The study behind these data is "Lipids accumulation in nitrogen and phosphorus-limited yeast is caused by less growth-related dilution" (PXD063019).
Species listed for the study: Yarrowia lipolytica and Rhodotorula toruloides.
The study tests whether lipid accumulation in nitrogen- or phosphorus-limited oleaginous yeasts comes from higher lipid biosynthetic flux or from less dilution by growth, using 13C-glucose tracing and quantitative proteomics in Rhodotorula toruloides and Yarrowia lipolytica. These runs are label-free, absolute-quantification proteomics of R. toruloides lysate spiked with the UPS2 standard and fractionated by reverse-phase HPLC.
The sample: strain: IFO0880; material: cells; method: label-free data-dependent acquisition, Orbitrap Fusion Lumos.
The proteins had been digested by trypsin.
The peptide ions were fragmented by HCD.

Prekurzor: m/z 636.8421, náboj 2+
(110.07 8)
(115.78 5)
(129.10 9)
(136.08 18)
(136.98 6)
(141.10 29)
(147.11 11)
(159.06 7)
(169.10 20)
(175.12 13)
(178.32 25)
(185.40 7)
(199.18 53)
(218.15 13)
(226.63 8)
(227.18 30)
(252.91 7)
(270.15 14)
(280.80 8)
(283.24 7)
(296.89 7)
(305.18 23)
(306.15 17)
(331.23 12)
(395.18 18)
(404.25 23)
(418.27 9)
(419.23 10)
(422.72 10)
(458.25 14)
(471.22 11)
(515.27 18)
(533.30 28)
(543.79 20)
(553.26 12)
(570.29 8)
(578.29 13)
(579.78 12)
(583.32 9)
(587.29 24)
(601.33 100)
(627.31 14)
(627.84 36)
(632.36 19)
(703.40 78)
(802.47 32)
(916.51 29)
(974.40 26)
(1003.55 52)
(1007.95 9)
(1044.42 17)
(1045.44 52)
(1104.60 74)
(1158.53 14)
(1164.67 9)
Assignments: y1 +K (147.11), y3 +GT (305.18), y4 +V (404.25), y5 +E (533.30), y6 +V (632.36), y7 +A (703.40), y8 +V (802.47), y9 +N (916.51), y10 +S (1003.55), y11 +T (1104.60), y12++ +P (601.33), b2 +AP (169.10), b3 +T (270.15), b5 +SN (471.22), b6 +V (570.29), y1-H2O (129.10), y11-H2O++ (543.79), b6-NH3 (553.26), a2 (141.10), precursor-H2O++ (627.84)
Matches:
1. APTSNVAVEVGTK, almost certain, 99%
PTMs: none | Elemental formula: C54H93N15O20 | Explained intensity: 54% | Precursor neutral mass: 1271.670 Da